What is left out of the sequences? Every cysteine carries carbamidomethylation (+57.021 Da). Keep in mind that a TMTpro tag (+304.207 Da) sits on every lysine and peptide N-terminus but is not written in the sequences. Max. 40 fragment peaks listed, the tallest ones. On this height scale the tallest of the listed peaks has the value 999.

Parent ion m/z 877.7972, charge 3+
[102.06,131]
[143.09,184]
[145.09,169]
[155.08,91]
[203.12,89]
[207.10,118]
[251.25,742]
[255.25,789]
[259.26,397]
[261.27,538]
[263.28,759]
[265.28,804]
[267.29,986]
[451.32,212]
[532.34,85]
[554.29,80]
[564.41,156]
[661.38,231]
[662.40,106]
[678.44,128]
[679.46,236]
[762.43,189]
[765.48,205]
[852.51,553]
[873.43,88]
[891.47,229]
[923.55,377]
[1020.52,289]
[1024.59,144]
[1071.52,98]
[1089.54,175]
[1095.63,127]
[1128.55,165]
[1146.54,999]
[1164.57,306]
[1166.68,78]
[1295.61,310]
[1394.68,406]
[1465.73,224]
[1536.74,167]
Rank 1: QVETEESGMVAAATASSNLK
How sure: firm
PTMs: only the fixed ones
Elemental formula: C98[13C]14H189N25[15N]4O40S
Monoisotopic mass: 2630.3718 Da
Intensity explained: 47%
Bond coverage: 17 of 19
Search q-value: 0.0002
Neutral mass: 2630.370 Da
Order not shown by the fragments: Q1-V2, S7-G8
Annotated peaks: 1146.54 -> b8-H2O; 852.51 -> y5; 1394.68 -> b10; 923.55 -> y6; 1295.61 -> b9; 1164.57 -> b8; 1020.52 -> b6; 661.38 -> b3; 891.47 -> b5; 1465.73 -> b11; 451.32 -> y1; 765.48 -> y4; 762.43 -> b4; 1089.54 -> b7-H2O; 1536.74 -> b12; 564.41 -> y2; 1024.59 -> y7; 102.06 -> imm E; 678.44 -> y3; 1095.63 -> y8; 532.34 -> b2; 1166.68 -> y9

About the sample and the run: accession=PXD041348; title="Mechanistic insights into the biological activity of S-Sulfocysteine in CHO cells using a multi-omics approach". Species of origin: Cricetulus griseus. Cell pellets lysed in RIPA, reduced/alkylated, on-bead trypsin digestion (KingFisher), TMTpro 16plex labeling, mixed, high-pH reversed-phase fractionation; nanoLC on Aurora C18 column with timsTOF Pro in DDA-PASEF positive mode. Conditions of this sample: run type: fraction series; strain: CHO-K1 GS; material: cells; extract: tryptic peptides, high pH reversed-phase fraction; fraction: fraction 2. Enzyme used for proteolysis: trypsin. Instrument for these spectra: timsTOF Pro.